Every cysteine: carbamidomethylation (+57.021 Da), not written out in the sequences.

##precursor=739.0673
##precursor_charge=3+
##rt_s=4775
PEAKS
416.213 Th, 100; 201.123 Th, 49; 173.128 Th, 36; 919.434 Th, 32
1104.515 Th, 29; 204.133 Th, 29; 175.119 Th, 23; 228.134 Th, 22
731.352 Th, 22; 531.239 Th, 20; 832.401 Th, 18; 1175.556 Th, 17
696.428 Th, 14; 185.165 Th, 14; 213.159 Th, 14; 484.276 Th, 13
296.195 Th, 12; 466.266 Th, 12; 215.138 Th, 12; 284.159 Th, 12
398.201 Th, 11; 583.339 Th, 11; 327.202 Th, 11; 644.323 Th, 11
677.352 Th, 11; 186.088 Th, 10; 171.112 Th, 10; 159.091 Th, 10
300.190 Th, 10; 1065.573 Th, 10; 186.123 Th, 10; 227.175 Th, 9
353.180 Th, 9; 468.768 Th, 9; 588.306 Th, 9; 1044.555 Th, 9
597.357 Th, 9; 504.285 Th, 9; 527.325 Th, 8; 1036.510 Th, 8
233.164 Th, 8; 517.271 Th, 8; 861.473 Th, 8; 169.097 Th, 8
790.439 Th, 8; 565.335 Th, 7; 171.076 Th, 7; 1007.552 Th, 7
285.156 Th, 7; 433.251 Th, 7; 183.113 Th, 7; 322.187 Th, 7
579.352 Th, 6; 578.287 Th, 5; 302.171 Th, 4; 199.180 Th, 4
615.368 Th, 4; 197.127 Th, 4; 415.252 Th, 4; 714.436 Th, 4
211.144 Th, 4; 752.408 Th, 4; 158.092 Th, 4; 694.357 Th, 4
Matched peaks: 204.13 -> y(2)+, 416.21 -> y(4)+, 531.24 -> y(5)+, 644.32 -> y(6)+, 731.35 -> y(7)+, 832.40 -> y(8)+, 919.43 -> y(9)+, 1104.52 -> y(11)+, 1175.56 -> y(12)+, 201.12 -> b(2)+, 415.25 -> b(4)+, 615.37 -> b(6)+, 714.44 -> b(7)+, 186.12 -> y(2)-H2O+, 398.20 -> y(4)-H2O+, 183.11 -> b(2)-H2O+, 296.20 -> b(3)-H2O+, 484.28 -> b(5)-H2O+, 597.36 -> b(6)-H2O+, 696.43 -> b(7)-H2O+, 173.13 -> a(2)+, 158.09 -> internal GQ-CO, 171.11 -> internal VA, 185.17 -> internal IV-CO, 186.09 -> internal GQ, 197.13 -> internal LT-H2O, 213.16 -> internal IV, 215.14 -> internal LT, 228.13 -> internal LN, 284.16 -> internal SLT-H2O, 285.16 -> internal NVA, 300.19 -> internal SIV, 302.17 -> internal SLT, 327.20 -> internal VLN
Matches:
- LSLTSIVLNVAGQSTSLDPDGK: 99%
Mods: none | Formula: C95H163N25O35 | Error: +2.6 ppm | Cleavages seen: 13 of 21 | Protein: Plastid lipid-associated protein/fibrillin conserved domain-containing protein (PTTT1_LOCUS54028, A0A8J9SJ76)

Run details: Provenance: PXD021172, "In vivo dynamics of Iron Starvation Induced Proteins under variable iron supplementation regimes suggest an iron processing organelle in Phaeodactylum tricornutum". Species sampled: Phaeodactylum tricornutum. Conditions of this sample: material: cells. Proteolysis was carried out with trypsin. Acquisition instrument: Q Exactive Plus.